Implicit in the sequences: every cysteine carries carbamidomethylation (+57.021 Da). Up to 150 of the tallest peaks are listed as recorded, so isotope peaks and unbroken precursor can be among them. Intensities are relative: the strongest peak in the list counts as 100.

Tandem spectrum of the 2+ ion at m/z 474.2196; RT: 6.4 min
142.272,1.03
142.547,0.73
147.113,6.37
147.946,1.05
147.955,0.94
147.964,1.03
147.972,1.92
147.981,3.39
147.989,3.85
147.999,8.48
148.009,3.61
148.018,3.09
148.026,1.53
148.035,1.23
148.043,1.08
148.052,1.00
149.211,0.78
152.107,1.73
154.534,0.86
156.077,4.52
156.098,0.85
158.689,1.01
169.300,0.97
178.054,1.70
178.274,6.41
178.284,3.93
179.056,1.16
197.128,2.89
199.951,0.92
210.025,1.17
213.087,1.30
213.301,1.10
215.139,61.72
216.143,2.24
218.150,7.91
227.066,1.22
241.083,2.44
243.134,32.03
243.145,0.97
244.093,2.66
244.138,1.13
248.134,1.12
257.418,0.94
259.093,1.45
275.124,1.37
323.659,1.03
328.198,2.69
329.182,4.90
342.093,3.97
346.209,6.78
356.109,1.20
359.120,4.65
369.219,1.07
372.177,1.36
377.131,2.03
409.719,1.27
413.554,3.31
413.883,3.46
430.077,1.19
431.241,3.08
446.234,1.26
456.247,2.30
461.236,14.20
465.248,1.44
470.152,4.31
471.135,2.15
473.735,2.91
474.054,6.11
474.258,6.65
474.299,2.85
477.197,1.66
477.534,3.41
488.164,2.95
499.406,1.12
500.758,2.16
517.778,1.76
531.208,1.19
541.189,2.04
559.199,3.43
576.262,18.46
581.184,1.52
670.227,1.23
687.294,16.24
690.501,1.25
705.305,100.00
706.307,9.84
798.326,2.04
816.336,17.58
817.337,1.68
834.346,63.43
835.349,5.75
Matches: {"LEEDDQAK": "secure"}
PTMs: none | Theoretical neutral mass: 946.4244 Da | Backbone bonds with an ion: 7 of 7 | Protein match: YEATS domain-containing protein 4 (YEATS4, O95619) | Precursor neutral mass: 946.425 Da
Identified fragments: 147.113 -> y(1), 215.139 -> a(2), 216.143 -> a(2) 13C, 218.150 -> y(2), 241.083 -> int. EE-H2O, 243.134 -> b(2), 244.093 -> int. DQ, 244.138 -> b(2) 13C, 259.093 -> int. EE, 328.198 -> y(3)-H2O, 329.182 -> y(3)-NH3, 346.209 -> y(3), 359.120 -> int. DDQ, 372.177 -> b(3), 461.236 -> y(4), 488.164 -> int. EDDQ, 576.262 -> y(5), 687.294 -> y(6)-H2O, 705.305 -> y(6), 706.307 -> y(6) 13C, 816.336 -> y(7)-H2O, 817.337 -> y(7)-H2O 13C, 834.346 -> y(7), 835.349 -> y(7) 13C

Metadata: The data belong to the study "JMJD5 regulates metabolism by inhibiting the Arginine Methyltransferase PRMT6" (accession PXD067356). Organisms in this study: Homo sapiens and Mus musculus. PAC digest on HILIC beads (KingFisher) with trypsin; nanoLC on 25 cm Aurora C18 column, 70 min gradient; Orbitrap Fusion Lumos, DIA mode (45 windows). Recorded for this sample: genotype: JMJD5 catalytically dead mutant. The peptides come from proteins digested with trypsin. Spectra were acquired by HCD fragmentation; the instrument was Orbitrap Fusion Lumos.